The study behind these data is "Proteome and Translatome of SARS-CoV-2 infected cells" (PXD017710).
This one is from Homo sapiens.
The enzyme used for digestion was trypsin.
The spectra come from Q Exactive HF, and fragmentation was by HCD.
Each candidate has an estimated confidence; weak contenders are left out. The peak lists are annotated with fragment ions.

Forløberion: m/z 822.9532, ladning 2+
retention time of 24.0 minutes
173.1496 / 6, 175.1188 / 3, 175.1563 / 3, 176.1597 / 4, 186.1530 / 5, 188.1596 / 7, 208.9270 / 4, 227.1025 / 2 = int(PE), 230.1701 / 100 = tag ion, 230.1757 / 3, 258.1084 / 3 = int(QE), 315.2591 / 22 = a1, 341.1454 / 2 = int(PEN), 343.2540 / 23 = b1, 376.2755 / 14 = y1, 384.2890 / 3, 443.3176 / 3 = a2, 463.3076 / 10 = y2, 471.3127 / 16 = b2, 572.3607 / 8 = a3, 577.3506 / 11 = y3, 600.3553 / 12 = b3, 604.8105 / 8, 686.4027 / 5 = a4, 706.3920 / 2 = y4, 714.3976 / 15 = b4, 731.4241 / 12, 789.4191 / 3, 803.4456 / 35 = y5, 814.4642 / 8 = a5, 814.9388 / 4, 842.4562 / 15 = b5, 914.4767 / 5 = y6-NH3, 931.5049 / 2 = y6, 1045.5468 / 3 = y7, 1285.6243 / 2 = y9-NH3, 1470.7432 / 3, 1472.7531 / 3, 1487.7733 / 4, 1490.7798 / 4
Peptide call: [TMT6plex]-IQENQPENSK[TMT6plex] [99%]
Elemental formula: C64[13C]8H119N17[15N]2O24
Mass error: +2.1 ppm
Explained intensity: 80%
Species: Homo sapiens
Observed mass: 1643.892 Da